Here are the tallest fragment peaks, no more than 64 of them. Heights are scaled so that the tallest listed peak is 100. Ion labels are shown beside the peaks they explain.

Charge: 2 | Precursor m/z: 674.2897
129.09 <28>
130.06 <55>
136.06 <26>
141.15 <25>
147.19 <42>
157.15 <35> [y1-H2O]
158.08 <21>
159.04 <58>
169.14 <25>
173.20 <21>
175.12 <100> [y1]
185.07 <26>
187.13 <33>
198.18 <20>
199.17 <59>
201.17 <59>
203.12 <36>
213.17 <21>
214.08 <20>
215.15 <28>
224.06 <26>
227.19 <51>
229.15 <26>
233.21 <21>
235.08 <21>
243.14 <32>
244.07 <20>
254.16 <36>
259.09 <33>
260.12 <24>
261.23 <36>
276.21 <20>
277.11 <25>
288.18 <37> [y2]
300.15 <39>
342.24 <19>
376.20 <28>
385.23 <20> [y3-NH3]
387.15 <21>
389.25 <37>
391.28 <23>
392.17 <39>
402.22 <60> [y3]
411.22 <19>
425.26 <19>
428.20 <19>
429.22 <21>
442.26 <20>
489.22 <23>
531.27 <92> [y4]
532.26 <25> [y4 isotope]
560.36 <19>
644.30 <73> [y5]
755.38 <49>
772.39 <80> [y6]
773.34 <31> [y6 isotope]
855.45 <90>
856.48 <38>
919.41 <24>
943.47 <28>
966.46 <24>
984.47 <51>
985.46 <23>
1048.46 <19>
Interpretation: S[+79.9663]LS[+79.9663]QQIENIR, probability 0.99
PTMs: phosphorylation on S1 and phosphorylation on S3; Elemental formula: C49H88N16O24P2; Calculated mass: 1346.5633 Da; Bonds covered: 6 of 9; Species: Mus musculus; Order not shown by the fragments: S1-Q4

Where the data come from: Biological source: Mus musculus. Measurements were performed with Orbitrap Fusion Lumos as the instrument. Fragment m/z values are accurate only to about 0.5.